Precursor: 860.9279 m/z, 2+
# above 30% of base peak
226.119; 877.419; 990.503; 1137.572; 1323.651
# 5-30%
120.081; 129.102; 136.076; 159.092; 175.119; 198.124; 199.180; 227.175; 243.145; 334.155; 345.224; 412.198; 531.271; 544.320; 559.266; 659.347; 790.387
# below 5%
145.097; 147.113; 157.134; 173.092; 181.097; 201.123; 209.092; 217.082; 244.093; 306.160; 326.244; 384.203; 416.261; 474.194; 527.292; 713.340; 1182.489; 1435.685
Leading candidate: ATPQWFISMDQAGLR
Reliability: high
Modified residues: none; Formula: C77H117N21O22S; Theoretical neutral mass: 1719.8403 Da; Explained intensity: 83%; Bonds covered: 11 of 14; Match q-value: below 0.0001; Organism: Aliivibrio salmonicida; Neutral mass: 1719.841 Da
Fragment annotation:
120.081: imm(F)
145.097: a2+
159.092: imm(W)
173.092: b2+
175.119: y1+
198.124: internal PQ-CO
201.123: internal IS
226.119: internal PQ
244.093: internal DQ
306.160: internal WF-CO
334.155: internal WF
345.224: y3+
412.198: internal PQW
416.261: y4+
527.292: y5-NH3+
544.320: y5+
559.266: internal PQWF
659.347: y6+
713.340: b6-H2O+
790.387: y7+
877.419: y8+
990.503: y9+
1137.572: y10+
1323.651: y11+

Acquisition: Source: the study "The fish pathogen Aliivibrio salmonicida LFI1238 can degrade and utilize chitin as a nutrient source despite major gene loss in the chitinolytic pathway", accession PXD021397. Organism of origin: Aliivibrio salmonicida LFI1238. The sample: strain: LFI1238; medium: minimal medium with 1% beta-chitin as sole carbon source; time: mid-exponential phase. The protein sample was treated with trypsin for digestion. The spectra come from Q Exactive, and fragmentation was by HCD.